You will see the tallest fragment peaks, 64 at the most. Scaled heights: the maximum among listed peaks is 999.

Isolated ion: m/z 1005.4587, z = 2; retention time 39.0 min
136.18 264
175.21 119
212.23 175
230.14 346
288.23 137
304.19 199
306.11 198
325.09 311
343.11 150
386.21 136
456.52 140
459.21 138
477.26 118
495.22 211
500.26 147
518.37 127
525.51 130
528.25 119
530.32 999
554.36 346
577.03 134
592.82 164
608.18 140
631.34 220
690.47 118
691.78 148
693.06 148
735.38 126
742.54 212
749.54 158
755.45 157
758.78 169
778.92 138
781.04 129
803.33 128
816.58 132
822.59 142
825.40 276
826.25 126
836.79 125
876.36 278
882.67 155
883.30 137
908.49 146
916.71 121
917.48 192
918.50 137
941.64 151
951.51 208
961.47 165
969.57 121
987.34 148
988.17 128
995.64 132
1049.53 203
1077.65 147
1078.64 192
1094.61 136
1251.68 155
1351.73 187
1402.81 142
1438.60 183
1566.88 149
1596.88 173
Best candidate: GATIAGTSTTTGDGGMTPEER
Est. probability: 50%
Next best: GATLAGTSTTTGDGGMTPEER (50%)
Explained peaks (top candidate): [(530.32, "y4"), (230.14, "b3"), (554.36, "b7-H2O"), (325.09, "b4-H2O"), (876.36, "y8"), (631.34, "y5"), (304.19, "y2"), (1438.60, "y14"), (212.23, "b3-H2O"), (941.64, "y19++"), (343.11, "b4"), (386.21, "a5"), (175.21, "y1")]

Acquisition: Sample: Methylorubrum extorquens PA1. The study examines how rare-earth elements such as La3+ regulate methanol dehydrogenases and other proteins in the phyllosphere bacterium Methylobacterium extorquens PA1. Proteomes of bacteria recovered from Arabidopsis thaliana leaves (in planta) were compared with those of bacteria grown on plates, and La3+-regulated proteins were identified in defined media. Conditions of this sample: strain: PA1; material: bacterial cells. Digestion of the proteins employed trypsin. Instrument used: Orbitrap Fusion. Fragmentation used: HCD. Expect fragment mass errors of up to 0.5 m/z.